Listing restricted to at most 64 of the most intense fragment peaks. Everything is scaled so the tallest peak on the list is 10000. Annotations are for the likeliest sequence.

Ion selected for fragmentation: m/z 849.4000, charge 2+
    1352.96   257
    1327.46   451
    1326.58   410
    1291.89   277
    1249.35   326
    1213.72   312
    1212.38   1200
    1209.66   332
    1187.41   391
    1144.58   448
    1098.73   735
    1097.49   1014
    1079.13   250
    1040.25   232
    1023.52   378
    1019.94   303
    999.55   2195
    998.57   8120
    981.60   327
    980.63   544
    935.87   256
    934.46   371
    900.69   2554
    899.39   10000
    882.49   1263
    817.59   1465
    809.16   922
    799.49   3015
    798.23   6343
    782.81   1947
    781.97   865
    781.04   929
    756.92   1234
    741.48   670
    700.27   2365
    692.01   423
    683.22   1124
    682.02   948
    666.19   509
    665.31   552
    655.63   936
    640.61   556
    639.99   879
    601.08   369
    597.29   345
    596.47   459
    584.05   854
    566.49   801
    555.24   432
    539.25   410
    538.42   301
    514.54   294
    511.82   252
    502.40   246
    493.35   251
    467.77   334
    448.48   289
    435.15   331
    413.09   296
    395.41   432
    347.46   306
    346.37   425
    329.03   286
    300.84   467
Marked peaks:
| m/z | ion |
|---|---|
| 346.37 | y3 +GNR |
| 493.35 | y4 +M(ox) |
| 639.99 | y5 +F |
| 741.48 | y6 +T |
| 798.23 | y7 +G |
| 899.39 | y8 +T |
| 998.57 | y9 +V |
| 1097.49 | y10 +V |
| 1212.38 | y11 +D |
| 1326.58 | y12 +N |
| 601.08 | b6 |
| 700.27 | b7 +V |
| 799.49 | b8 +V |
| 584.05 | b6-NH3 |
| 683.22 | b7-NH3 |
| 1187.41 | b12-H2O |
| 882.49 | b9-H2O or y8-NH3 |
| 999.55 | y9 isotope |
Top candidate: VSGQNDVVTGTFM(ox)GNR (confidence 0.99)
Share of listed intensity explained: 61%; Bonds covered: 10 of 15; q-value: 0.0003; Species: Bacillus subtilis; Order not fixed by the main ion series: V1-Q4, G14-R16

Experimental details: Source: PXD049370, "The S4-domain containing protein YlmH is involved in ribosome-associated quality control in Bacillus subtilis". This one is from Bacillus subtilis subsp. subtilis str. 168. The study looks for new ribosome rescue factors in Bacillus subtilis and identifies YlmH as a ribosome-associated quality control factor. Proteomics of anti-FLAG pull-downs (YlmH-FLAG, other tagged proteins and an untagged control) confirmed that YlmH co-purifies with 50S ribosomal subunit proteins. Protease: trypsin. The measurements were made on Q Exactive Plus. Fragment m/z values are accurate only to about 0.5.